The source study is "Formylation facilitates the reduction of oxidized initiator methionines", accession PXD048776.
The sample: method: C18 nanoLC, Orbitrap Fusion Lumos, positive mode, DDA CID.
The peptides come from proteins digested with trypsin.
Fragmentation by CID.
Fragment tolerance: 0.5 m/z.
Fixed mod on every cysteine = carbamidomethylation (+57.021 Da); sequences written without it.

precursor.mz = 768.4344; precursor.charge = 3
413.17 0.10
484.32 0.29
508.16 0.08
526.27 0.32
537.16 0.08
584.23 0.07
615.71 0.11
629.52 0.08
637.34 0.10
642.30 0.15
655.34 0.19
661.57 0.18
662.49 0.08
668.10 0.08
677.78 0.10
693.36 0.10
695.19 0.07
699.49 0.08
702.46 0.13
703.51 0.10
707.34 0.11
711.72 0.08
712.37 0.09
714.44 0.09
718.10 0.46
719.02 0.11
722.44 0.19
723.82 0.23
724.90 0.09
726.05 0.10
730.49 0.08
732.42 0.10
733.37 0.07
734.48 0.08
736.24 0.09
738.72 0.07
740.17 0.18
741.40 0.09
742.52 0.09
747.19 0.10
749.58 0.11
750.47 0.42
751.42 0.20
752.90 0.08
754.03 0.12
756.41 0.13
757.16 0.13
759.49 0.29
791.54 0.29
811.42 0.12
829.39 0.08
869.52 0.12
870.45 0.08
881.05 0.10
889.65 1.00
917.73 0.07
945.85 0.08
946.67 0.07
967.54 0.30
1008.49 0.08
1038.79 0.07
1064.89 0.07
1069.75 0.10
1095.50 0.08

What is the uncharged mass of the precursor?
Applying (m/z − 1.00728) × 3 yields 2302.281 Da.

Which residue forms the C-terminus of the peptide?
Lysine [K].

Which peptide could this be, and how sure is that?
LLDALPVFPIEQPEVPEGIVK
Confidence in the match: confident, 99%

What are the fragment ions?
413.17 -> b4 | 526.27 -> b5 | 642.30 -> y6 | 718.10 -> y13^2 | 722.44 -> b7 | 741.40 -> y7 | 791.54 -> y14^2 | 869.52 -> b8 | 870.45 -> y8 | 889.65 -> y16^2 | 967.54 -> y9

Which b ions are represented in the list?
b4, b5, b7 and b8.

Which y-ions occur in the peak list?
y6, y7, y8, y9, y13, y14 and y16.

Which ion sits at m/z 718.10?
Assignment for m/z 718.10: y13^2, i.e. the last 13 residues (PIEQPEVPEGIVK), charge 2+.

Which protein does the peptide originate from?
ATP-dependent DNA helicase DinG (dinG, Q8X7X9), residues 683 to 703.